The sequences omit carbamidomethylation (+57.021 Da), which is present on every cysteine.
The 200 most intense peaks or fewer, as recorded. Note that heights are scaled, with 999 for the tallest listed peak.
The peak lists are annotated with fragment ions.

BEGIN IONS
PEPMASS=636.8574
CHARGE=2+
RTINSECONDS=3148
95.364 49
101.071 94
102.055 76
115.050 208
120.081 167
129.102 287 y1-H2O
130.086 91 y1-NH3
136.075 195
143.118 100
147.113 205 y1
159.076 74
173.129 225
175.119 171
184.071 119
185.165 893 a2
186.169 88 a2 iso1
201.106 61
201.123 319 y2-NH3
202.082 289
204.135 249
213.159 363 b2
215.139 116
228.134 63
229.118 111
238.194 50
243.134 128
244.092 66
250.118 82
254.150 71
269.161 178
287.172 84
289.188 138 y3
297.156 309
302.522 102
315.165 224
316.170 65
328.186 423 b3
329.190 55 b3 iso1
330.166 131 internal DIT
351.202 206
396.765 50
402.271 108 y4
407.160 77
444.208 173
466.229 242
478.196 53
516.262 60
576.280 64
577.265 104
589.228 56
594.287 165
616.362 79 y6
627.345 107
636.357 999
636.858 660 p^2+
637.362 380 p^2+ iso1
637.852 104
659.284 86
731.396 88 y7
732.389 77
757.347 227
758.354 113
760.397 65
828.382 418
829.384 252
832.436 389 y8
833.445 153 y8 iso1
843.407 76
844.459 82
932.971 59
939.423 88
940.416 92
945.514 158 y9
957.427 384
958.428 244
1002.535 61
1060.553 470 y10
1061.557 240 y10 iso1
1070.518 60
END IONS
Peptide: VLDITDDVLAAK (confidence 0.99)
Formula: C56H97N13O20; Share of listed intensity explained: 40%; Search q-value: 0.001; Source protein: 60S acidic ribosomal protein P0 (CAUS1442_LOCUS12222, A0A7R9X0J0); Organism: Craspedostauros australis; Residues the ladder does not order: V1-L2, D7-V8

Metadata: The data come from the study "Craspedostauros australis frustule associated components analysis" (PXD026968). Sample source (organism): Craspedostauros australis. For digestion, trypsin was used. The experiment used Q Exactive HF as its mass spectrometer.